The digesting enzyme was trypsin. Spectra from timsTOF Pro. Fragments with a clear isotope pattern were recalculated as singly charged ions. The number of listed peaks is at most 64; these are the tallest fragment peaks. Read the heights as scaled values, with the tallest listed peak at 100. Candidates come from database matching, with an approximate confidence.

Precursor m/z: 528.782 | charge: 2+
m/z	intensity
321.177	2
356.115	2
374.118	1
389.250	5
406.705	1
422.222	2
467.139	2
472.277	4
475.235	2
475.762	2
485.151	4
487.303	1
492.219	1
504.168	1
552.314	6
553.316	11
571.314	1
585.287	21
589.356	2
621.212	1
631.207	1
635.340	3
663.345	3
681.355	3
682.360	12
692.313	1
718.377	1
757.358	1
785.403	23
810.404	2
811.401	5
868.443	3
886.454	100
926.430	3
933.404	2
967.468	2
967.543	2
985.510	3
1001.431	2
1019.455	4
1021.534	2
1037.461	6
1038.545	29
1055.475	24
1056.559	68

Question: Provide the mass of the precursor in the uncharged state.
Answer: 1055.549 Da, found by subtracting 1.00728 from the m/z and multiplying the difference by 2.

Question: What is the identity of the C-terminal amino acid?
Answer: K (lysine).

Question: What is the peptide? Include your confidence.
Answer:
1. AVTK[Lactyl]YTSSK	0.90

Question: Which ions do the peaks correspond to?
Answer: 886.454 y7 | 1056.559 precursor | 785.403 y6 | 585.287 y5 | 472.277 b4 | 868.443 y7-H2O | 635.340 b5 | 985.510 y8 | 321.177 y3 | 422.222 y4 | 718.377 b6-H2O